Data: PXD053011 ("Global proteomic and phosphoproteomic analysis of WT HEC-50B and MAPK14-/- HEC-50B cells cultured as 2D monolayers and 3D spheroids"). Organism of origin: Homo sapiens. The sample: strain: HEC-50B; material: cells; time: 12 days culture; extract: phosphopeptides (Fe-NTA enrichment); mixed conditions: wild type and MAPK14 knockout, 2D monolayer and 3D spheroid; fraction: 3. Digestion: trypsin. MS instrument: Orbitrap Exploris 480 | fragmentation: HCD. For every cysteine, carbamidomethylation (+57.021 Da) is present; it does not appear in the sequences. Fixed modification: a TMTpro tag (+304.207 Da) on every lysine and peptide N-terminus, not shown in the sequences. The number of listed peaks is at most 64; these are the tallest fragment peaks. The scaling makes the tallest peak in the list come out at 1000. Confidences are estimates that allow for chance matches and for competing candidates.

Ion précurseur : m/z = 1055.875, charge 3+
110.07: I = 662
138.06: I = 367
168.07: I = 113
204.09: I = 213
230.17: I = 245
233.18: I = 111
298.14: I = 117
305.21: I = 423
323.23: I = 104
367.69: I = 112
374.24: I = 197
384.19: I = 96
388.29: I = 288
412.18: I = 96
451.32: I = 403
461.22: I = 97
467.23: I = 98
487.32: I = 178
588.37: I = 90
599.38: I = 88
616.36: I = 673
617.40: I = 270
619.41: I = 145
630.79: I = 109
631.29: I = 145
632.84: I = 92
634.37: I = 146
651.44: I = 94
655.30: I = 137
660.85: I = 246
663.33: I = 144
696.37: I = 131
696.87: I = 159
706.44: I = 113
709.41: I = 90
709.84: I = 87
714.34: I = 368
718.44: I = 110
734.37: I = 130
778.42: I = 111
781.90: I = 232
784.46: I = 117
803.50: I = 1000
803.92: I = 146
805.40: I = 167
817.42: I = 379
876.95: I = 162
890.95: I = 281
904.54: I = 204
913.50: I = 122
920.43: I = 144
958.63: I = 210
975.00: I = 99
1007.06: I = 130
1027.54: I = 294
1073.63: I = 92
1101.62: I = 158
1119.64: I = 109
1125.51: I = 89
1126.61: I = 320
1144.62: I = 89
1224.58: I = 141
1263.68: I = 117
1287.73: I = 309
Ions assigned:
y_3 +KPA: 619.41
y_4 +S: 706.44
y_5 +P: 803.50
y_6 +T: 904.54
y_8 +SQ: 1119.64
y_10 +PA: 1287.73
b_3 +S[Phospho]LE: 714.34
b_7: 1125.51
b_8 +V: 1224.58
b_10^2+ +HG: 709.84
y_8-H2O: 1101.62
b_2-H3PO4: 487.32
b_3-H3PO4: 616.36
b_5-H3PO4: 784.46
b_6-H3PO4: 913.50
b_7-H3PO4: 1027.54
b_8-H3PO4: 1126.61
b_9-H3PO4: 1263.68
b_10-H3PO4^2+: 660.85
b_11-H3PO4^2+: 696.37
b_14-H3PO4^2+: 781.90
b_15-H3PO4^2+: 817.42
b_16-H3PO4^2+: 890.95
b_18-H3PO4^2+: 975.00
int EPA: 298.14
int PASQ: 384.19
int PAEN: 412.18
int TPSK: 718.44
Imm-H: 110.07
cleaved tag: 305.21
b_11-H3PO4^2+ isotope: 696.87
Top candidate: S[Phospho]LEPAENVHGAGGGAFPASQTPSKPA, 0.90
PTMs: phosphorylation on S1
Share of listed intensity explained: 60%
Bond coverage: 10 of 25
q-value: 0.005
Protein's organism: Homo sapiens
Neutral mass: 3164.603 Da